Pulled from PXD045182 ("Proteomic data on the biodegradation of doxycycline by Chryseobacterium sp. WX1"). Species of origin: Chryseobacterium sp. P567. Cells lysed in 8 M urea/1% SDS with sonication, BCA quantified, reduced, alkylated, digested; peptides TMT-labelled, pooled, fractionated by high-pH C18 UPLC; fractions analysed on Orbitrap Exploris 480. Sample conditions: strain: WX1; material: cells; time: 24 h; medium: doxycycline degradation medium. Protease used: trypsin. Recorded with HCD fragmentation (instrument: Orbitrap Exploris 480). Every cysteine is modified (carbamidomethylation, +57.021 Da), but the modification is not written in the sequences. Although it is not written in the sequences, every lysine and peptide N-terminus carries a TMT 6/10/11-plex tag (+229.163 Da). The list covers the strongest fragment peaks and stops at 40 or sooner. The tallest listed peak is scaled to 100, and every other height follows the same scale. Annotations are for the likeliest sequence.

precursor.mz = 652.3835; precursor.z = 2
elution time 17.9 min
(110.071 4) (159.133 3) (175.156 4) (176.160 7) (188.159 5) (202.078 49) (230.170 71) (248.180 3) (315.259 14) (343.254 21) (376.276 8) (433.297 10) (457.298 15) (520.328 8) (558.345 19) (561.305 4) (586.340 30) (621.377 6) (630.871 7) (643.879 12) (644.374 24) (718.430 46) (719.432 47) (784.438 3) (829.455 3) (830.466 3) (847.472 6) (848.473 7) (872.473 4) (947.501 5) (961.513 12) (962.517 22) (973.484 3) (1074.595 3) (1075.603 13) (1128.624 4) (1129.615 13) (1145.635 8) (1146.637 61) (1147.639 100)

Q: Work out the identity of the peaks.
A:
230.17: tag ion
315.26: a1
343.25: b1
376.28: y1
433.30: y2
457.30: b2
520.33: y3
558.35: a3
586.34: b3
621.38: y4
718.43: y5
784.44: b5
829.46: y6-H2O
847.47: y6
961.51: y7

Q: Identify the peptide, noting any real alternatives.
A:
1. LNEPTSGK (very strong, 99%)

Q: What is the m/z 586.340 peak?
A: The peak at m/z 586.340 is the ion b3, which here means the first 3 residues (LNE), charge 1+.

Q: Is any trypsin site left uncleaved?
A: Missed cleavages: none.